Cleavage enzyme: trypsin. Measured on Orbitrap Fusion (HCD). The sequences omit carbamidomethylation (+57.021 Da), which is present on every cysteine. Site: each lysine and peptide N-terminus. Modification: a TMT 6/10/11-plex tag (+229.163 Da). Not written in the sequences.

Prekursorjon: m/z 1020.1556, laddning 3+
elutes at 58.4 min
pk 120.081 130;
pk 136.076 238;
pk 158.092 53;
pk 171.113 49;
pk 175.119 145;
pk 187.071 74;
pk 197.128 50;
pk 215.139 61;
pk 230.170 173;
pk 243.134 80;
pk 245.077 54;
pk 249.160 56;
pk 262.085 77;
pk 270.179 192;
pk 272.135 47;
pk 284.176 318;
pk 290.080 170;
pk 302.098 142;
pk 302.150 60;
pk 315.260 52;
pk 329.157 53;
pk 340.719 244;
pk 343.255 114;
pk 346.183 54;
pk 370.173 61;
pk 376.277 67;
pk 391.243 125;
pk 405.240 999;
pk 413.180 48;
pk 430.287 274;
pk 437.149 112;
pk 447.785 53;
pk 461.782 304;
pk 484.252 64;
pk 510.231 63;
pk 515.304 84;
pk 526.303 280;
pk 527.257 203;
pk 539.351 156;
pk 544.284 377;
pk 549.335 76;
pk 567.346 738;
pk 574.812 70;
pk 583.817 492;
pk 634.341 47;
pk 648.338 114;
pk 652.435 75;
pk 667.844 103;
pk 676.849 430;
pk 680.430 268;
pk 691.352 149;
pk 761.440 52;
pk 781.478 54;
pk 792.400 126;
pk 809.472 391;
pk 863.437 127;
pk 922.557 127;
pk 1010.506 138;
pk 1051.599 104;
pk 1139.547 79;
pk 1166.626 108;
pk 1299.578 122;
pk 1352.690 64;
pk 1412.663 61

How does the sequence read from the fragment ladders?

From precursor m/z 1020.1556 and charge 3+, the neutral mass comes to 3057.445 Da.

y series, C-terminal end first, starting from the mass of water plus a proton (19.018):
y1 175.119: +156.101 = R
y3 346.183: +171.064 = a gap that fits G + N (order open)
y5 544.284: +198.101 = a gap that fits P + T (order open)
y6 691.352: +147.068 = F
y7 792.400: +101.048 = T
y8 863.437: +71.037 = A
y9 1010.506: +147.069 = F
y10 1139.547: +129.041 = E
y11 1299.578: +160.031 = C(+57.02)
y12 1412.663: +113.085 = L/I
Mass difference, last y ion to MH+: 1645.79 = an open gap

Beginning at a proton (1.007), read the b ions from the N-terminus:
b1 343.255: +342.248 = L/I with the terminal +229.16
b2 430.287: +87.032 = S
b3 567.346: +137.059 = H
b4 680.430: +113.084 = L/I
b5 809.472: +129.042 = E
b6 922.557: +113.085 = L/I
b7 1051.599: +129.042 = E
b8 1166.626: +115.027 = D
b 1352.690: +186.064 = a gap that fits W, or A + D, or E + G (order open)

Between the cleavages of b 1352.690 and y 1412.663, by the precursor mass: 294.11 = a gap that fits F + M(+15.99), or M + Y (order open)

Sequence with mass gaps: LSHLELED<gap 186.064><gap 294.11>LCEFATF<gap 198.101><gap 171.064>R. L stands for leucine or isoleucine, which have the same mass.

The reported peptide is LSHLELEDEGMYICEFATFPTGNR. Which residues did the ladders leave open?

Gap 186.064 -> EG (186.064)
Gap 294.11 -> MY (294.104)
Gap 198.101 -> PT (198.100)
Gap 171.064 -> GN (171.064)
Total: 3057.441 Da calculated, 3057.445 Da from the precursor.

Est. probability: 99%
Fragment assignments:
ion	m/z
immonium F	120.08
immonium Y	136.08
y1-NH3	158.09
y1	175.12
internal-EG	187.07
internal-LE-CO	215.14
intact tag	230.17
internal-LE	243.13
internal-ED	245.08
internal-CE-CO	262.09
y2-NH3	272.14
b3++	284.18
internal-CE	290.08
internal-DEG	302.10
a1	315.26
y3-NH3	329.16
b4++	340.72
b1	343.26
y3	346.18
internal-PTGN	370.17
b5++	405.24
b2	430.29
internal-CEF	437.15
b6++	461.78
b7++	526.30
y5-NH3	527.26
a3	539.35
y5	544.28
b3-H2O	549.34
b3	567.35
b8-H2O++	574.81
b8++	583.82
b9++	648.34
a4	652.44
b10-H2O++	667.84
b10++	676.85
b4	680.43
y6	691.35
a5	781.48
y7	792.40
b5	809.47
y8	863.44
b6	922.56
y9	1010.51
b7	1051.60
y10	1139.55
b8	1166.63
y11	1299.58
b10	1352.69
y12	1412.66